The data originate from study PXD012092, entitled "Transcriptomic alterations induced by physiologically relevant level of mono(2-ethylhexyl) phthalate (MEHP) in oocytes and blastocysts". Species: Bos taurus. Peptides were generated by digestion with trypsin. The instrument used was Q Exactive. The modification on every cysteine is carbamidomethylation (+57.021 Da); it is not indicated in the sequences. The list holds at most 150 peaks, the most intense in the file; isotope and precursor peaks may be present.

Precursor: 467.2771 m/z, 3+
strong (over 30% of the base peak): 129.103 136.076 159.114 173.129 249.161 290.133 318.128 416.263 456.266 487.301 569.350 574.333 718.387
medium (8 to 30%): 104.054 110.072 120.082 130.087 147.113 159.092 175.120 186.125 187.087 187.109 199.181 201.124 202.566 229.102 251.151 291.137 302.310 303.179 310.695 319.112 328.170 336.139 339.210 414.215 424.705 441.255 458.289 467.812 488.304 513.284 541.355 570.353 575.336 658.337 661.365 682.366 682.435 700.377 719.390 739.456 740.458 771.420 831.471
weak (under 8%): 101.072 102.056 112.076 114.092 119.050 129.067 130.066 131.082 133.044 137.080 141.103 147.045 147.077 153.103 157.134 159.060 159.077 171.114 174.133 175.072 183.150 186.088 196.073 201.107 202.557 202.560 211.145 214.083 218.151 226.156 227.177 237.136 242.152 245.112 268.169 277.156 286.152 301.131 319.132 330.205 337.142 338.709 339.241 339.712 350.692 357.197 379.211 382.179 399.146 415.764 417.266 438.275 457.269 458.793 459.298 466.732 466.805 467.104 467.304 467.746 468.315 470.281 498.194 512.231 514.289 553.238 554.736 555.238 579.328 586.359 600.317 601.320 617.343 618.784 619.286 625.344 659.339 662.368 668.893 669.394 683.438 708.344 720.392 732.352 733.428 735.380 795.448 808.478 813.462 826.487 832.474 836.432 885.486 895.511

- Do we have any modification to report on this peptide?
  No, there is none to report.

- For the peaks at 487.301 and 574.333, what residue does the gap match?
  The spacing comes out at 87.032. That corresponds to serine (S), residue mass 87.032.

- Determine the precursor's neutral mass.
  1398.809 Da, the result of (m/z minus 1.00728) times 3.

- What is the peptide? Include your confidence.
  KPMVILGSSALQR - very strong

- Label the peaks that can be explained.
  y1 175.120; y2 303.179; y3 416.263; y4 487.301; y5 574.333; y6 661.365; y7 718.387; y8 831.471; b2 226.156; b3 357.197; b4 456.266; b5 569.350; b6 682.435; b7 739.456; b8 826.487; y2-NH3 286.152; y7-H2O 700.377; y7-H2O++ 350.692; y8-H2O 813.462; y11-NH3++ 579.328; b8-H2O 808.478; b9-H2O 895.511; a5 541.355; int(PMV) 328.170; int(PMVI) 441.255; imm(Q) 101.072; imm(M) 104.054; y3 isotope 417.266; b4 isotope 457.269; y4 isotope 488.304; b5 isotope 570.353; y5 isotope 575.336; y6 isotope 662.368; b6 isotope 683.438; y7 isotope 719.390; y7 2nd isotope 720.392; b7 isotope 740.458; y8 isotope 832.474

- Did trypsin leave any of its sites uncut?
  No missed sites.

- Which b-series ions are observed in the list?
  b2, b3, b4, b5, b6, b7 and b8.